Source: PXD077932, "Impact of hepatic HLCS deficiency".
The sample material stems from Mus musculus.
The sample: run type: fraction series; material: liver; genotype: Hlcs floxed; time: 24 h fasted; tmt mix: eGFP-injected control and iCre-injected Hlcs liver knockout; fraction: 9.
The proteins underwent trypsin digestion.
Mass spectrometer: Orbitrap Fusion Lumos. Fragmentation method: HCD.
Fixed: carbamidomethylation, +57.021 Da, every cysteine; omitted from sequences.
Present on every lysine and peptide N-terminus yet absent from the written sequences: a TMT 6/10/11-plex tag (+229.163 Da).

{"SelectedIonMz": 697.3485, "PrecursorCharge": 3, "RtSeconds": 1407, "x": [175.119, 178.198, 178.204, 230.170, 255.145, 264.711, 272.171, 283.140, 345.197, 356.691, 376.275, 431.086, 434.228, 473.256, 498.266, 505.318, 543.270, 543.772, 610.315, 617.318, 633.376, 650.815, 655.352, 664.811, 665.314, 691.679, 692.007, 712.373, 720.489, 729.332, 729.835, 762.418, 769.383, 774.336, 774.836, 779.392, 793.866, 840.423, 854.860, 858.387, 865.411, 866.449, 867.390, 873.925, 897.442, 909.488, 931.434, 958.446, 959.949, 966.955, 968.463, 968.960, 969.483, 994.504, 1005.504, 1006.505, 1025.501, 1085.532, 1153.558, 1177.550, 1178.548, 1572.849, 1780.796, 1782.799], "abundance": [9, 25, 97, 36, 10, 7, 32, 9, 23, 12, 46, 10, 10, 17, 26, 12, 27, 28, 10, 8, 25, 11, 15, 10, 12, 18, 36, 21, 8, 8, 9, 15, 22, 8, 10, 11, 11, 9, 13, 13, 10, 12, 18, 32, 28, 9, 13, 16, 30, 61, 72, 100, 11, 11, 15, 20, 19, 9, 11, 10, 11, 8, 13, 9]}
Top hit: DQHFRGDNEEQEK
How sure: 0.99
Chemical formula: C82[13C]8H138N24[15N]2O31
Precursor error: +0.3 ppm
Backbone bonds with an ion: 9 of 12
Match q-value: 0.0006
Organism: Mus musculus
Neutral mass: 2089.024 Da
Fragment assignments:
| m/z | ion |
|---|---|
| 230.17 | whole tag |
| 345.20 | b_1 |
| 376.28 | y_1 |
| 473.26 | b_2 |
| 505.32 | y_2 |
| 543.27 | b_7^2+ |
| 543.77 | b_7^2+ isotope |
| 610.32 | b_3 |
| 633.38 | y_3 |
| 664.81 | b_9^2+ |
| 665.31 | b_9^2+ isotope |
| 691.68 | precursor-17^3+ |
| 692.01 | precursor-17^3+ isotope |
| 729.33 | b_10^2+ |
| 729.84 | b_10^2+ isotope |
| 762.42 | y_4 |
| 1005.50 | y_6 |
| 1085.53 | b_7 |
| 1177.55 | y_8 |
| 1178.55 | y_8 isotope |